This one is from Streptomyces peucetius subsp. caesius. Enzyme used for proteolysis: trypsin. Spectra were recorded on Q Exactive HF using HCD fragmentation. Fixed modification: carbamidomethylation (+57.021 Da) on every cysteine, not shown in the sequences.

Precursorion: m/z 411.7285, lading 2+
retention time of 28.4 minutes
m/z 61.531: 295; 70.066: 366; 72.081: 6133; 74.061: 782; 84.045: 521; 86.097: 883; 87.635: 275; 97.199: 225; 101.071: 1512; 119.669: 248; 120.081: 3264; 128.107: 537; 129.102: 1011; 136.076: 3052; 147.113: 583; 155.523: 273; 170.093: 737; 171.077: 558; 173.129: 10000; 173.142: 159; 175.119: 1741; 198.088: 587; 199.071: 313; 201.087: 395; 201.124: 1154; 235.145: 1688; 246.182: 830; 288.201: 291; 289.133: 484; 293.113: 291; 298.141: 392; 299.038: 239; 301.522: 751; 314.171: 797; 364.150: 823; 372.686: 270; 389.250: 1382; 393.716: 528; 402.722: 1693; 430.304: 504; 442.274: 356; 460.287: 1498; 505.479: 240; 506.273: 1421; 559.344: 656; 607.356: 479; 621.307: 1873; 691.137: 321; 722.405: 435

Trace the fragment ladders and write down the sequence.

The precursor at m/z 411.7285, charge 2+, has a neutral mass of 821.442 Da.

y-ion series, C-terminus onward, starting at 19.018 (water plus a proton):
y1 175.119: +156.101 = R
y2 288.201: +113.082 = L/I
y3 389.250: +101.049 = T
y4 460.287: +71.037 = A
y5 607.356: +147.069 = F
Last y ion to MH+: 215.09 = maybe N + T, or Q + S; order not shown

From these steps alone: <215.09>FATLR. Leu and Ile weigh the same, so both are written L.

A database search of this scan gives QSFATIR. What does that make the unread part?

Gap 215.09 -> QS (215.091)
Whole peptide: calculated 821.440 Da, measured 821.442.

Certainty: 99%
Peak annotations: y1 (175.119); y2 (288.201); y3 (389.250); y4 (460.287); y5 (607.356); y4-H2O (442.274); b2-H2O (198.088); b2-NH3 (199.071); a1 (101.071); precursor-H2O 2+ (402.722); imm(T) (74.061); imm(Q-NH3) (84.045); imm(L/I) (86.097); imm(F) (120.081)